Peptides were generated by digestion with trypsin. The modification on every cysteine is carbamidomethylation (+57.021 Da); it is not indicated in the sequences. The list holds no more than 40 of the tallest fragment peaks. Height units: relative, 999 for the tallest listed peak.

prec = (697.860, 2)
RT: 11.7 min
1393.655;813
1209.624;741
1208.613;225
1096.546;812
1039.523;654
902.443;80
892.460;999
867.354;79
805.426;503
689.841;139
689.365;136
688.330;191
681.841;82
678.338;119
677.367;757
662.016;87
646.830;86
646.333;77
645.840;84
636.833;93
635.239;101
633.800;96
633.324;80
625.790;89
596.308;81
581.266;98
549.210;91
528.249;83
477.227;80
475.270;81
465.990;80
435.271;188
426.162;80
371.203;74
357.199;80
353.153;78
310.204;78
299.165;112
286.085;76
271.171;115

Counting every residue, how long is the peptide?
13 residues.

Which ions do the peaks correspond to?
435.271 -> y3, 677.367 -> y6, 805.426 -> y7, 892.460 -> y8, 1039.523 -> y9, 1096.546 -> y10, 1209.624 -> y11, 299.165 -> b3, 596.308 -> y11-H2O²⁺, 271.171 -> a3

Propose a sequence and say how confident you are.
{"NAIGFSQGGQFLR": "confident"}

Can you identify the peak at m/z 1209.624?
m/z: 1209.624 | Ion: y11 | Description: the last 11 residues (IGFSQGGQFLR), charge 1+

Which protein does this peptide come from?
Palmitoyl-protein thioesterase 1 (Ppt1, O88531), residues 110 to 122.